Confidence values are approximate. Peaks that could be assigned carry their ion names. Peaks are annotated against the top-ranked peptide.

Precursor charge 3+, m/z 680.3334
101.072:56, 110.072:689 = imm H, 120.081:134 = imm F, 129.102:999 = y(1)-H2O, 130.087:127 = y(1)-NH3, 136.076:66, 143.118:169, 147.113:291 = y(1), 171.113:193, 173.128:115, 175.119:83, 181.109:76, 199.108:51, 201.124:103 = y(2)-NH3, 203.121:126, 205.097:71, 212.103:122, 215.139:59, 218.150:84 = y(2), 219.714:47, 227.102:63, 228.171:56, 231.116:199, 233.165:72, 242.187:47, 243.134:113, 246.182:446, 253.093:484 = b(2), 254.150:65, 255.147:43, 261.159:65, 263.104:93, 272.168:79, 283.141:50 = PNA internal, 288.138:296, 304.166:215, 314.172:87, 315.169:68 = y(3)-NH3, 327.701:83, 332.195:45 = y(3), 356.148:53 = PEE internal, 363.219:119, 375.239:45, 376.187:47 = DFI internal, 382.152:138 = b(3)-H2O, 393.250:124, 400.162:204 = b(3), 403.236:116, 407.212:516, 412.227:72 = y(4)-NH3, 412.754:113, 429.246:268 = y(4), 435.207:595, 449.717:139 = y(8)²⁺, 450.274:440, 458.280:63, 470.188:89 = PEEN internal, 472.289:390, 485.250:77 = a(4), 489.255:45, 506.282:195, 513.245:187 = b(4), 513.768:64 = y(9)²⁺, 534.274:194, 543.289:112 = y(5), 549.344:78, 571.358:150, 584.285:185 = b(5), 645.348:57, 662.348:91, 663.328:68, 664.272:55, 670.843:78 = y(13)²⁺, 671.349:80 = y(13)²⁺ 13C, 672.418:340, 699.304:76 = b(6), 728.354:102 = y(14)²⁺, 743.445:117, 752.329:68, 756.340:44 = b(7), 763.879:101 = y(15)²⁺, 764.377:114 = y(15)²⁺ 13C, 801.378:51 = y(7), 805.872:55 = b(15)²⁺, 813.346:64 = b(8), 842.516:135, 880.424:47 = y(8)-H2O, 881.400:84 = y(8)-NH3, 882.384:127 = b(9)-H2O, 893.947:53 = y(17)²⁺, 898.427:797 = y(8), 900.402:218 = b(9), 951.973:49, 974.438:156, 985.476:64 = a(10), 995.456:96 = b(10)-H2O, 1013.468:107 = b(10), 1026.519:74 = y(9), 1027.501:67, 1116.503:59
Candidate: HDFIAN[Deamidated]GGSLKPEENPNAK [confident]
Mods: deamidation on N6
Precursor mass error: +1.4 ppm
Explained intensity: 48%
Bond coverage: 16 of 18
Measured neutral mass: 2037.978 Da

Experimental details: Proteolysis was carried out with trypsin. Instrument used: Q Exactive.